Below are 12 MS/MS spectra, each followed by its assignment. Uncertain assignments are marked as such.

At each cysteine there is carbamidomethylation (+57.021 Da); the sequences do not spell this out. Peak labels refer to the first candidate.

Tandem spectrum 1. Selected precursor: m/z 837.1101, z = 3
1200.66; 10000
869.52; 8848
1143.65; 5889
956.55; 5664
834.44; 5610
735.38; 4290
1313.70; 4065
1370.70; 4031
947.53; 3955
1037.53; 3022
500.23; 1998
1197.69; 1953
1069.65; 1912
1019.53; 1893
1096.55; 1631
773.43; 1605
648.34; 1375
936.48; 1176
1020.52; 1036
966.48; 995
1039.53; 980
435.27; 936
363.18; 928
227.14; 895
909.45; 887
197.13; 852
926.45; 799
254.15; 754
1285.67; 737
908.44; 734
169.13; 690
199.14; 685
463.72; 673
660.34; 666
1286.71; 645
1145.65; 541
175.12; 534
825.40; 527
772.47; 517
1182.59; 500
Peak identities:
* 175.12 = y1
* 199.14 = a2
* 227.14 = b2
* 435.27 = y9++
* 500.23 = b5
* 772.47 = y8
* 825.40 = b8
* 834.44 = y18-NH3++
* 869.52 = y9
* 908.44 = b9-H2O
* 926.45 = b9
* 956.55 = y10
* 1039.53 = b10
* 1069.65 = y11
* 1096.55 = b11
* 1197.69 = y13
Best hit: (+26)-VTASDPLDTLGSEGALSPGGVASLLR, very weak

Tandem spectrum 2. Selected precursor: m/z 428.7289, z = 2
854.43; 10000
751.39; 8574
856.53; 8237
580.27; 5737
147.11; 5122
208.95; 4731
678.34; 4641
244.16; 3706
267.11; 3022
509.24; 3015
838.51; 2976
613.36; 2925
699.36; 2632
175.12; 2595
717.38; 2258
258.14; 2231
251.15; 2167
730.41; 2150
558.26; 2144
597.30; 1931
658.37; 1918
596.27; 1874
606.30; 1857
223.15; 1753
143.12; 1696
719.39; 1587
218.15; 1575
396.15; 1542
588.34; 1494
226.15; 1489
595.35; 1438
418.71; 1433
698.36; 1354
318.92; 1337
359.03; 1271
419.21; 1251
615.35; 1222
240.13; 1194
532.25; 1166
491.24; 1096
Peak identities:
* 147.11 = y1
* 258.14 = y2-NH3
* 267.11 = b2
* 396.15 = b3
* 418.71 = precursor-H2O++
* 419.21 = precursor-NH3++
* 509.24 = b4
* 580.27 = b5
* 588.34 = y5
* 699.36 = y6-H2O
* 717.38 = y6
* 854.43 = precursor
Best hit: HEELAQK picked at isotope +2, strong

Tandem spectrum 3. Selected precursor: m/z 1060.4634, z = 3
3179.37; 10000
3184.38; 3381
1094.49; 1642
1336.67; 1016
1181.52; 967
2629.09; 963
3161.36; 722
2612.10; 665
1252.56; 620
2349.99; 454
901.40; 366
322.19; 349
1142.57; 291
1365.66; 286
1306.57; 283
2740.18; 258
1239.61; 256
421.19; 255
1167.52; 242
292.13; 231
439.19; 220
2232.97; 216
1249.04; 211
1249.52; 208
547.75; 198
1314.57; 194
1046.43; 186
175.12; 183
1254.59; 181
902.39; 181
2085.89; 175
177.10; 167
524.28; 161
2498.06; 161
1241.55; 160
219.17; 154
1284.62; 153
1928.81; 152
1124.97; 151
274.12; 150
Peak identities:
* 175.12 = y1
* 177.10 = a2
* 274.12 = b3-H2O
* 292.13 = b3
* 322.19 = y2
* 421.19 = b4-H2O
* 439.19 = b4
* 547.75 = y9++
* 1094.49 = y9
* 1124.97 = y22++
* 1181.52 = y10
* 1249.04 = y24++
* 1252.56 = y11
* 1365.66 = y12
* 1928.81 = y18-H2O
* 2085.89 = b21
* 2349.99 = y23
* 3179.37 = precursor
Best hit: GFSFIMFTSAGSEGTGQALASPGSCLEEFR + a calcium ion in place of two protons (+37.947 Da) (site open), weak

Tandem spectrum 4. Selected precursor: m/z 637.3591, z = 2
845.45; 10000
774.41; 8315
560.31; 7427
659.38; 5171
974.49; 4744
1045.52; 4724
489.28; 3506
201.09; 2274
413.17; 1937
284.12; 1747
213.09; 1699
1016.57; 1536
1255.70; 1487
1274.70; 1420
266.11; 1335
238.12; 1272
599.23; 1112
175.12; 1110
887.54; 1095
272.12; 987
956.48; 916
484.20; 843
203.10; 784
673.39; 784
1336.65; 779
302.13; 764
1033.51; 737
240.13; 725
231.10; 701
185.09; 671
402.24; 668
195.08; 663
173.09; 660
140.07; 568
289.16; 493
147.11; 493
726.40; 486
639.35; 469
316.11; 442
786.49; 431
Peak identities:
* 175.12 = y1
* 240.13 = b2-H2O
* 786.49 = y7
* 887.54 = y8
* 1016.57 = y9
Best hit: EKETK(fo)ALSLAR, weak

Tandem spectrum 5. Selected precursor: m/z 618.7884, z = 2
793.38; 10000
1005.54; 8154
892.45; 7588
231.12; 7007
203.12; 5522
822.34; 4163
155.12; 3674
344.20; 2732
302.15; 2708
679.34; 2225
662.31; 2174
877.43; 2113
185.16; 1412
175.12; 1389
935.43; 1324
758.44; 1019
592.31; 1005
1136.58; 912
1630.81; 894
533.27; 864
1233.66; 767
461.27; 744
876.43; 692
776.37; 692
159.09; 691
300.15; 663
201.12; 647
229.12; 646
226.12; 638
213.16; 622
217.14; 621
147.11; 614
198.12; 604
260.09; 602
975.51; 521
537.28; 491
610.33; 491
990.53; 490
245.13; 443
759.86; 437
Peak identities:
* 175.12 = y1
* 203.12 = a2
* 231.12 = b2
* 302.15 = b3
* 533.27 = y5
* 662.31 = y6
* 822.34 = y7
* 935.43 = y8
Best hit: (+26)-FGALCEAETGR, moderate

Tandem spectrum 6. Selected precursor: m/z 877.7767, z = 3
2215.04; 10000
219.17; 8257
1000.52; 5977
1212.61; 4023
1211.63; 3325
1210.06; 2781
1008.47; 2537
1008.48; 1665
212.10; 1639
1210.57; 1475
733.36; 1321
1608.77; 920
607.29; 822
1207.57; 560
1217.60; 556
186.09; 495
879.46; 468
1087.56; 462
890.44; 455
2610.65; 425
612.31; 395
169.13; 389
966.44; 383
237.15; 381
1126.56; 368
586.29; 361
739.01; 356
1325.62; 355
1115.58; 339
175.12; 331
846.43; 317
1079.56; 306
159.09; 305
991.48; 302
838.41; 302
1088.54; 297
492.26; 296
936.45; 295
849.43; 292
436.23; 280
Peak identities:
* 175.12 = y1
* 186.09 = b2
* 586.29 = y4
* 733.36 = y5
* 1000.52 = y8
* 1211.63 = y10
Best hit: GQMLLEVSYGGSPVPNPGIFFTYR picked at isotope +2, strong

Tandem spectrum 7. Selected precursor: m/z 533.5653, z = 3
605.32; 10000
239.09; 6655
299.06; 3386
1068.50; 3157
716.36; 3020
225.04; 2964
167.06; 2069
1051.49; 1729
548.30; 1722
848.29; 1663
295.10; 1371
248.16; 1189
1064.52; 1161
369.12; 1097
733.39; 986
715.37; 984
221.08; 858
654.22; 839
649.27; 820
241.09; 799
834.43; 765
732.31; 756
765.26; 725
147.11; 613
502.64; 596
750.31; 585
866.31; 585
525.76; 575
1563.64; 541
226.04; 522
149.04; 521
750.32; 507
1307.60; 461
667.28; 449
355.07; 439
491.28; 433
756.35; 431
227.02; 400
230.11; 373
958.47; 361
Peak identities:
* 147.11 = y1
* 230.11 = internal-QT
* 248.16 = y2
* 491.28 = y5
* 548.30 = y6
* 605.32 = y7
* 667.28 = b7-H3PO4
* 715.37 = y8-H2O
* 716.36 = y8-NH3
* 733.39 = y8
* 765.26 = b7
* 834.43 = y9
* 848.29 = b8-H2O
* 866.31 = b8
Best hit: ASSHS(ph)SQTQGGGSVTK, very weak; alternatively ASS(ph)HSSQTQGGGSVTK, very weak; alternatively AS(ph)SHSSQTQGGGSVTK, very weak; alternatively ASSHSS(ph)QTQGGGSVTK, very weak
The site of the modification is ambiguous.

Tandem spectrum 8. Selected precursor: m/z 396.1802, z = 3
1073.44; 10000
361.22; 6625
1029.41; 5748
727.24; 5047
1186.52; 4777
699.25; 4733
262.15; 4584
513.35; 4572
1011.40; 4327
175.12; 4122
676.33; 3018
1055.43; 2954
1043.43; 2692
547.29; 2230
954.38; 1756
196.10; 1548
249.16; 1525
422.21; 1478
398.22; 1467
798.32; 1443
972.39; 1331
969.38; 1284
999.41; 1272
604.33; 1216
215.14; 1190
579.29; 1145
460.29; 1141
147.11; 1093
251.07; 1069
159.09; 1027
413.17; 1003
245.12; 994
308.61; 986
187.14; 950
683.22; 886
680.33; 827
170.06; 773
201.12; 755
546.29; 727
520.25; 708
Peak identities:
* 175.12 = y1
* 187.14 = a2
* 215.14 = b2
* 245.12 = y2-NH3
* 262.15 = y2
* 361.22 = y3
* 413.17 = y7-H2O++
* 460.29 = y4
* 699.25 = a6
* 727.24 = b6
* 954.38 = y8-H2O
* 972.39 = y8
* 1055.43 = y9-H2O
* 1073.44 = y9
* 1186.52 = precursor
Best hit: ITESEEVVSR plus a calcium ion in place of two protons (+37.947 Da), site not determined, strong

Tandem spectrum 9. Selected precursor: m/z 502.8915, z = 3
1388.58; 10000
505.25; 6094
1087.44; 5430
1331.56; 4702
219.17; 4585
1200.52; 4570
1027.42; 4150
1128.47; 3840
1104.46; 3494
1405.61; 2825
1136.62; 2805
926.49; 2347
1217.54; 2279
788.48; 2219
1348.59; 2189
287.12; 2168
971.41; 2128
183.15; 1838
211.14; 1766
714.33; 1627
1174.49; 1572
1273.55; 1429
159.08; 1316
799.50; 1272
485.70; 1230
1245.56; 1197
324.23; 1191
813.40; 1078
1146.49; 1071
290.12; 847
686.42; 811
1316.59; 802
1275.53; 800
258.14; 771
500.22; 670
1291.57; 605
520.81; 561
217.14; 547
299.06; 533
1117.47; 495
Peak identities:
* 159.08 = b2
* 183.15 = internal-LP-CO
* 211.14 = internal-LP
* 290.12 = b3
* 1087.44 = y9-NH3
* 1104.46 = y9
* 1128.47 = b10
* 1200.52 = y10-NH3
* 1217.54 = y10
* 1275.53 = b11
* 1331.56 = y11-NH3
* 1348.59 = y11
* 1388.58 = y12-NH3
* 1405.61 = y12
Best hit: TGMLPANYIEFVN with a calcium ion in place of two protons (+37.947 Da); the site is not settled, strong

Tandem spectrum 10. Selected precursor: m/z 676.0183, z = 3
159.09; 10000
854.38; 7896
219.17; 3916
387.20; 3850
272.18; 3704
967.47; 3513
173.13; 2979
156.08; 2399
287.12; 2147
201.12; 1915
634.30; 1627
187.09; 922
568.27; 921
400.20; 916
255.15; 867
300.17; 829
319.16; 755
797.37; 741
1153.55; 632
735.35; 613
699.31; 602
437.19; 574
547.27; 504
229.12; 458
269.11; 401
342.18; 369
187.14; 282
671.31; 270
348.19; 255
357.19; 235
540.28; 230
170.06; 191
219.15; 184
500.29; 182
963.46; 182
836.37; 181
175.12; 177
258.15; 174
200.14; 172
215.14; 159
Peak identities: none
Best hit: not identified

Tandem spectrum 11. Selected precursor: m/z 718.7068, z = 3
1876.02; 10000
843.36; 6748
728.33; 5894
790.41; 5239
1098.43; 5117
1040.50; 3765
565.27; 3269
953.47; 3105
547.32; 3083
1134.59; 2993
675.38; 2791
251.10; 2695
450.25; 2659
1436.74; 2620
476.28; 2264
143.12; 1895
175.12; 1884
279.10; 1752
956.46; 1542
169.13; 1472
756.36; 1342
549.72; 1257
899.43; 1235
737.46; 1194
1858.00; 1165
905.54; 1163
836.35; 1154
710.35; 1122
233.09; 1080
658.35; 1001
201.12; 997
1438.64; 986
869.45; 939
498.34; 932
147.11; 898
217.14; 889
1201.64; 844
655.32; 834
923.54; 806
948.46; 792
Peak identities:
* 175.12 = y1
* 201.12 = internal-SL
* 251.10 = a2
* 279.10 = b2
* 476.28 = y4
* 547.32 = y5
* 658.35 = y6-NH3
* 675.38 = y6
* 790.41 = y7
* 953.47 = y8
* 1040.50 = y9
* 1201.64 = b11
* 1436.74 = y13
* 1858.00 = y17-H2O
* 1876.02 = y17
Best hit: YDPSLK(me)PLSVSYDQATSLR, strong

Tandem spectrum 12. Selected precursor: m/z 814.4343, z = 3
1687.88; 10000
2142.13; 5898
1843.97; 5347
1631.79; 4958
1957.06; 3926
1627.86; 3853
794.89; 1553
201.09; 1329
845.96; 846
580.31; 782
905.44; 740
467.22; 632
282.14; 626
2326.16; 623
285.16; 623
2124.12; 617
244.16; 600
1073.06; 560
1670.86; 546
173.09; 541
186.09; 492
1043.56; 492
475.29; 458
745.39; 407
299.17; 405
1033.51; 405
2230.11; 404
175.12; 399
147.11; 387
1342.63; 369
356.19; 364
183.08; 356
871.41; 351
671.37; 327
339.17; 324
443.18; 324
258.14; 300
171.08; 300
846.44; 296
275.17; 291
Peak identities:
* 147.11 = y1
* 173.09 = a2
* 183.08 = b2-H2O
* 186.09 = internal-GQ
* 201.09 = b2
* 258.14 = y2-NH3
* 275.17 = y2
* 282.14 = b3-H2O
* 285.16 = internal-VGQ
* 299.17 = internal-GQL
* 339.17 = b4-H2O
* 356.19 = internal-AVGQ
* 467.22 = b5-H2O
* 475.29 = y4
* 580.31 = b6-H2O
* 1843.97 = y16
* 1957.06 = y17
* 2124.12 = y19-H2O
* 2142.13 = y19
Best hit: EAVGQLKPTGK(ac)EDTQTLQSLQK, very weak; alternatively EAVGQLK(ac)PTGKEDTQTLQSLQK, very weak
The site of the modification is ambiguous.

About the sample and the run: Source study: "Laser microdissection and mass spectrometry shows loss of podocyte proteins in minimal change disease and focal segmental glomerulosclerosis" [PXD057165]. The sample derives from Homo sapiens. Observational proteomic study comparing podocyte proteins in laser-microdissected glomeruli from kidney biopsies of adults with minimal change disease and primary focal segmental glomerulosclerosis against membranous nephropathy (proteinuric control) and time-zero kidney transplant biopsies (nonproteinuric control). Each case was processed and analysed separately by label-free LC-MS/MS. FFPE kidney sections on PEN slides, deparaffinized; glomeruli laser-microdissected; proteins extracted by heating at 98°C in Tris/zwittergent, reduced with TCEP, alkylated with iodoacetamide, digested with trypsin/LysC; label-free LC-MS/MS on Q Exactive. Digestion protease: trypsin. The instrument was Q Exactive.